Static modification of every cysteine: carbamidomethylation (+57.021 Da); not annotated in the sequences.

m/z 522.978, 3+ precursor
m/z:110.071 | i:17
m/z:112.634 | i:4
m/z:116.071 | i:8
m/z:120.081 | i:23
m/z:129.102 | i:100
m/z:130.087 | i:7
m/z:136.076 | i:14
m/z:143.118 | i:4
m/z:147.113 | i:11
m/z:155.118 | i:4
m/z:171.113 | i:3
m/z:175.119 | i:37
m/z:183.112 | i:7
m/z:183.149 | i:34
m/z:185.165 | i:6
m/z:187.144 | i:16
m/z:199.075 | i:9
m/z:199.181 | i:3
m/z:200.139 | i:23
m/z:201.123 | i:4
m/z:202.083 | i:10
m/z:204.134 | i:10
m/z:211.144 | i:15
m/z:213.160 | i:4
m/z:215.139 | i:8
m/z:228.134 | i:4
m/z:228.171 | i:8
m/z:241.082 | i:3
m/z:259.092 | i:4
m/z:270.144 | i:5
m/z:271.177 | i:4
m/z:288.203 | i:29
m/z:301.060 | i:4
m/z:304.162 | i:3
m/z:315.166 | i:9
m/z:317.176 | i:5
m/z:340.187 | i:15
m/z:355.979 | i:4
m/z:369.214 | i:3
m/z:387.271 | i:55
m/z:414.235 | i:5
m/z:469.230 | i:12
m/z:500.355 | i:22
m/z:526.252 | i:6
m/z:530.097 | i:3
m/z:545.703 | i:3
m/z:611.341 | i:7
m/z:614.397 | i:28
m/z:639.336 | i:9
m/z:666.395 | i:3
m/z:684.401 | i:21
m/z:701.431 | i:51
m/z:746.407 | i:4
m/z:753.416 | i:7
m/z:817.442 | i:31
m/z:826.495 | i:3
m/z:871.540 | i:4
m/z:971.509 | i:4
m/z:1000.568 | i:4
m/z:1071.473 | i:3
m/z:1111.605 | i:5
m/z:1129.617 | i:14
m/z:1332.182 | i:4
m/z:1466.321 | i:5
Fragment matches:
- 143.118: internal-GL-CO
- 171.113: internal-GL
- 175.119: y1
- 183.112: internal-LS-H2O
- 185.165: internal-IV-CO
- 200.139: internal-NI-CO
- 201.123: internal-LS
- 202.083: internal-SN
- 211.144: b2-NH3
- 213.160: internal-IV
- 228.134: internal-NI
- 228.171: b2
- 241.082: internal-EE-H2O
- 259.092: internal-EE
- 271.177: y2-NH3
- 288.203: y2
- 315.166: internal-LSN
- 340.187: b6-NH3²⁺
- 387.271: y3
- 414.235: internal-SNIV
- 469.230: internal-PLEE
- 500.355: y4
- 526.252: internal-PLEEG
- 614.397: y5
- 639.336: internal-PLEEGL
- 684.401: y6-NH3
- 701.431: y6
- 753.416: b7
- 871.540: y8
- 1000.568: y9
- 1111.605: y10-H2O
- 1129.617: y10
Best match: VKPLEEGLSNIVIR - 0.98
PTMs: none | Formula: C70H123N19O21 | Intensity explained: 54% | Bonds covered: 11 of 13 | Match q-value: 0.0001 | Protein: ethanolamine kinase (A0A3Q0KCM7) | Position in protein: 45-58 | Measured neutral mass: 1565.912 Da | Order not shown by the fragments: V1-K2, P3-L4

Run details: Taxonomy: Schistosoma mansoni. Sample conditions: material: esophageal fragment; time: adult, 45 days after mouse infection. Digestion was done with trypsin.